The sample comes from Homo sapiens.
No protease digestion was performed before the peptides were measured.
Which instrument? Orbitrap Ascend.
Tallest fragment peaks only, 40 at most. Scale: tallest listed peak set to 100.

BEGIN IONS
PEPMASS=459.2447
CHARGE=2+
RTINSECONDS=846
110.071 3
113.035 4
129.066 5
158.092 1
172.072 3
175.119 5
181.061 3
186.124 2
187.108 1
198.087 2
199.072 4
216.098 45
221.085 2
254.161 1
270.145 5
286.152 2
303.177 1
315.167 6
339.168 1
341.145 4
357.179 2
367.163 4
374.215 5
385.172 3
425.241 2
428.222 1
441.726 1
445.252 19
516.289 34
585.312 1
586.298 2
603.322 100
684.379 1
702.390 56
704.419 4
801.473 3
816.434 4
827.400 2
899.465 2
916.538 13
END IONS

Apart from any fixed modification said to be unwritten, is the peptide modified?
No, none.

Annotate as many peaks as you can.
{"y1 +R": 175.12, "y2 +Q": 303.18, "y3 +A": 374.22, "y4 +A": 445.25, "y5 +A": 516.29, "y6 +S": 603.32, "y7 +V": 702.39, "y8 +N": 816.43, "b2 +TN": 216.10, "b3 +V": 315.17, "y1-NH3": 158.09, "y2-NH3": 286.15, "y4-NH3": 428.22, "y6-H2O": 585.31, "y6-NH3": 586.30, "y7-H2O": 684.38, "b2-H2O": 198.09, "b2-NH3": 199.07, "b4-NH3": 385.17, "internal-VS": 187.11}

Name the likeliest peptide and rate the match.
TNVSAAAQR (confidence 0.99)